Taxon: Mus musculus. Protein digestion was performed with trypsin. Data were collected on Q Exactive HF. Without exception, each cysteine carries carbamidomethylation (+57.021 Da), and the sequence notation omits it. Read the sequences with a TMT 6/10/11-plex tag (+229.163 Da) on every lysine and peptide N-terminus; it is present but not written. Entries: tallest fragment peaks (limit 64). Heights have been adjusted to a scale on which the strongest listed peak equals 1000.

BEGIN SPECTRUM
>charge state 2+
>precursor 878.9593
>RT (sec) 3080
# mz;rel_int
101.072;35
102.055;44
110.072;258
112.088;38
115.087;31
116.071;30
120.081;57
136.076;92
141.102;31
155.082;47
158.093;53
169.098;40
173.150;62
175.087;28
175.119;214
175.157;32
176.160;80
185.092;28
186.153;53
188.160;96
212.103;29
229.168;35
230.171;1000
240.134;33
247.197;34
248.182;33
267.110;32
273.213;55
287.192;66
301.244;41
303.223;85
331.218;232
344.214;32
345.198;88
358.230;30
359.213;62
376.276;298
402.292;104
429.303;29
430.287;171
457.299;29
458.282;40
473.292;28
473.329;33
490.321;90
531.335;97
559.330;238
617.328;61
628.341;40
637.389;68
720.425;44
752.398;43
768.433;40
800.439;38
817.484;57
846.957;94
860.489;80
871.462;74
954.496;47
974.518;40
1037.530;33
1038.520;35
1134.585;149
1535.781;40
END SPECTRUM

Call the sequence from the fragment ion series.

Precursor at m/z 878.9593 and 2+, hence neutral mass 1755.904 Da.

y series (read from the C-terminus; start 19.018, water plus a proton):
y1 376.276: +357.258 = K(+229.16)
y2 490.321: +114.045 = N
y3 637.389: +147.068 = F
y4 768.433: +131.044 = M
y? 954.496: +186.063 = perhaps W, or A + D, or E + G (order unknown)
Subtracting the last y ion from MH+: 802.42 = a gap, left open

b-ion ladder, read starting at the N-terminus, from a single proton (1.007):
b1 331.218: +330.211 = T with the terminal +229.16
b2 430.287: +99.069 = V
b3 559.330: +129.043 = E

From b 559.330, y 954.496 and the neutral mass: 244.09 = perhaps M(+15.99) + P (order unknown)

The steps fix TVE<gap 244.09><gap 186.063>MFNK, where a mass stands for residues that they leave open.

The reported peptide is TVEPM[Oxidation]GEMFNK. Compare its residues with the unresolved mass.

244.09 Da is PM[Oxidation], whose residues add up to 244.088.
186.063 Da is GE, whose residues add up to 186.064.
The peptide's calculated mass is 1755.894 Da.

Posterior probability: 99%
Fragment assignments: y1 at 376.276, y2 at 490.321, y3 at 637.389, y4 at 768.433, y6 at 954.496, b1 at 331.218, b2 at 430.287, b3 at 559.330, y2-NH3 at 473.292, y7-CH4SO at 1037.530, y8-CH4SO at 1134.585, a1 at 303.223, a2 at 402.292, a3 at 531.335, precursor-CH4SO^2+ at 846.957, imm E at 102.055, imm F at 120.081, whole tag at 230.171